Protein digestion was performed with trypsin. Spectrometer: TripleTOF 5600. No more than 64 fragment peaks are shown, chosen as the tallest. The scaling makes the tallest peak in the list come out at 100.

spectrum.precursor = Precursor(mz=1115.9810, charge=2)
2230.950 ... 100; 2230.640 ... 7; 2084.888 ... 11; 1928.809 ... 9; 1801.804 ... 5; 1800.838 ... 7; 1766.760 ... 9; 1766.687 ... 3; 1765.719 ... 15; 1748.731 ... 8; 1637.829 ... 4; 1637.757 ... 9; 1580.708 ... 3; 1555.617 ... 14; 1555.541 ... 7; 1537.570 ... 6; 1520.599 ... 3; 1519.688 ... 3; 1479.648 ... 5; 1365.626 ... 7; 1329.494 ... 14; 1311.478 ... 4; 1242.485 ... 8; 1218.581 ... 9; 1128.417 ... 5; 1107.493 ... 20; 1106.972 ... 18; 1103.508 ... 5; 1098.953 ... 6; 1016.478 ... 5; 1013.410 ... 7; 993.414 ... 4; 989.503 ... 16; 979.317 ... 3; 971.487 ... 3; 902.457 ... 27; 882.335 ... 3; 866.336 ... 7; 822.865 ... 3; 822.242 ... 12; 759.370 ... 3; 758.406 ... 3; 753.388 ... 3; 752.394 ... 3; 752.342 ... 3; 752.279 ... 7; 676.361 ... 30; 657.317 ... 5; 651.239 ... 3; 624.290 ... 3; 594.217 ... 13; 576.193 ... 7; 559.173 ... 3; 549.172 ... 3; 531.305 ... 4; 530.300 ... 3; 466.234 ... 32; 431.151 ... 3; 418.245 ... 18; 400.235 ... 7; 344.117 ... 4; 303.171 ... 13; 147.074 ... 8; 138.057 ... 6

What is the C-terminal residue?
Q (glutamine).

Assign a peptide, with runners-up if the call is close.
NDNSYGTNFDNSPEPIYGVQ
Assignment confidence: very high, 99%
Close rivals: none

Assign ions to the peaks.
147.074 → y1+
303.171 → y3+
344.117 → b3+
431.151 → b4+
466.234 → y4+
530.300 → int(PIYGV)
576.193 → b5-H2O+
594.217 → b5+
651.239 → b6+
676.361 → y6+
752.279 → b7+
866.336 → b8+
902.457 → y8+
971.487 → y9-H2O+
989.503 → y9+
1013.410 → b9+
1106.972 → prec-H2O++
1128.417 → b10+
1218.581 → y11+
1242.485 → b11+
1311.478 → b12-H2O+
1329.494 → b12+
1365.626 → y12+
1479.648 → y13+
1537.570 → b14-H2O+
1555.617 → b14+
1580.708 → y14+
1637.757 → y15+
1748.731 → b16-NH3+
1765.719 → b16+
1800.838 → y16+
1928.809 → b17+
2084.888 → b19+
2230.950 → prec+